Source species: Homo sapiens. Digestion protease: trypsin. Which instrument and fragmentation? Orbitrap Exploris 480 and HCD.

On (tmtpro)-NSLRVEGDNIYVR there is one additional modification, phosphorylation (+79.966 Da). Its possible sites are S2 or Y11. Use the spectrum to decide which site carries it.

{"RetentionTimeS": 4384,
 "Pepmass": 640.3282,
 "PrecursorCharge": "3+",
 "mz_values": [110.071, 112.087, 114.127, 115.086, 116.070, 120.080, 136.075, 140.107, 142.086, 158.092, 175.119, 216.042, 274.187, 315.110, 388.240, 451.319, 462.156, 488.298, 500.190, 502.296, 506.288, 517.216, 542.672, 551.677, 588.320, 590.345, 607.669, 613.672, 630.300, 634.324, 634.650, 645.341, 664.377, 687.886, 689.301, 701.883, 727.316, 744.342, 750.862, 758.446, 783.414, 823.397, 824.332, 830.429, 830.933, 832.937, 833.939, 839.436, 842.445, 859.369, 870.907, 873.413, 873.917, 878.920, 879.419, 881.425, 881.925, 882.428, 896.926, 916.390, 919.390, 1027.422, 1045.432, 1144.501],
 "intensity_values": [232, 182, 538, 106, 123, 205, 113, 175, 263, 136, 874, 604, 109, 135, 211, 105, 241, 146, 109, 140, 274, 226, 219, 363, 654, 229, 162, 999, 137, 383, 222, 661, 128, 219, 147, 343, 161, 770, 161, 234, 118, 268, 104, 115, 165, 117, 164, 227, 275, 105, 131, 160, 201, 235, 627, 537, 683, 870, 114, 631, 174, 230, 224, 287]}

The modification is on Y11: (tmtpro)-NSLRVEGDNIY(ph)VR. The ions b8²⁺ at 588.320, b9²⁺ at 645.341 and y5 at 744.342 fit Y11 and not S2.

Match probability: 0.99
Peak annotations: 175.119 [y1], 744.342 [y5], 645.341 [b9²⁺], 588.320 [b8²⁺], 916.390 [y7], 216.042 [Y(ph) immonium], 634.324 [p-H2O³⁺], 701.883 [b10²⁺], 1144.501 [y9], 506.288 [b2], 823.397 [b11²⁺], 758.446 [b4-NH3], 1027.422 [y8-H2O], 517.216 [y3], 1045.432 [y8], 634.650 [p-NH3³⁺], 388.240 [b4²⁺], 112.087 [R-NH3 immonium], 607.669 [p-H3PO4³⁺], 727.316 [y5-NH3], 750.862 [y12²⁺], 502.296 [b6²⁺], 630.300 [y4], 158.092 [y1-NH3], 136.075 [Y immonium], 274.187 [y2], 500.190 [y3-NH3], 859.369 [y6]